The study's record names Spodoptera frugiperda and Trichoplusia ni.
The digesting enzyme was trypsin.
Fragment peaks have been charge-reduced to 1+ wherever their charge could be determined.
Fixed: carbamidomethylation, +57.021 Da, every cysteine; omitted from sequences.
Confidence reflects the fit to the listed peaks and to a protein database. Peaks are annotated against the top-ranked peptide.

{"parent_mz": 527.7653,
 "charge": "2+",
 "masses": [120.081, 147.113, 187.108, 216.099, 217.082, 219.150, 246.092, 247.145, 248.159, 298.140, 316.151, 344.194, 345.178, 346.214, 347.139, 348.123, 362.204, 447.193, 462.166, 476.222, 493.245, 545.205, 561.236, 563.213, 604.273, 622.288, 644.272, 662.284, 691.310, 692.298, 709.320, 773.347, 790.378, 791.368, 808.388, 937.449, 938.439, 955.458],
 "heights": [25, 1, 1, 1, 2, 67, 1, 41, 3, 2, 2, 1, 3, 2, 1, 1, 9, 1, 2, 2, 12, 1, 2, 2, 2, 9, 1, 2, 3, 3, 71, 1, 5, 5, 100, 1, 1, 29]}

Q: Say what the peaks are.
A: y1 147.11, y2 248.16, y3 362.20, y4 493.25, y5 622.29, y6 709.32, y7 808.39, y8 955.46, b2 247.15, b3 346.21, y3-H2O 344.19, y3-NH3 345.18, y4-NH3 476.22, y5-H2O 604.27, y6-H2O 691.31, y6-NH3 692.30, y7-H2O 790.38, y7-NH3 791.37, y8-H2O 937.45, y8-NH3 938.44, a2 219.15, VS internal 187.11, NT internal 216.10, SE internal 217.08, MN internal 246.09, VSE-H2O internal 298.14, VSE internal 316.15, MNT internal 347.14, SEM internal 348.12, VSEM internal 447.19, SEMN internal 462.17, immonium F 120.08

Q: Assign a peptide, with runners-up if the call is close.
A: VFVSEMNTK
Assignment confidence: high
Other possibilities: none

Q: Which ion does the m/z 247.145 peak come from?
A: The peak at m/z 247.145 is the ion b2, which here means the first 2 residues (VF), charge 1+.

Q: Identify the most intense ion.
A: The peak at m/z 808.388 is assigned to y7, which represents the last 7 residues (VSEMNTK), charge 1+.